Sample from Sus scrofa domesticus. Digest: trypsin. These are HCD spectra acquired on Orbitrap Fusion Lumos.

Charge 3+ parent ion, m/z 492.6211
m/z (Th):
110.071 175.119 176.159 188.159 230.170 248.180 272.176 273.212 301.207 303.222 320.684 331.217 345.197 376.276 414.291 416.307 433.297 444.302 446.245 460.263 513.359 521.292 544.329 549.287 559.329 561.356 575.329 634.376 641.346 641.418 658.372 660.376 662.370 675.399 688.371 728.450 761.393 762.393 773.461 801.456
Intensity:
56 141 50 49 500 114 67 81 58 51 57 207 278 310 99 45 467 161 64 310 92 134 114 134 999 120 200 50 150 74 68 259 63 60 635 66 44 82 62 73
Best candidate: [TMT6plex]-TLDELNQGK[TMT6plex]
Posterior probability: 99%
Not ruled out: nothing close
Mass error: +1.2 ppm
Matched intensity: 62%
Fragment ions: 376.28 = y1, 433.30 = y2, 561.36 = y3, 675.40 = y4, 331.22 = b1, 444.30 = b2, 559.33 = b3, 688.37 = b4, 801.46 = b5, 544.33 = y3-17, 658.37 = y4-17, 303.22 = a1, 416.31 = a2, 660.38 = a4, 773.46 = a5, 230.17 = whole tag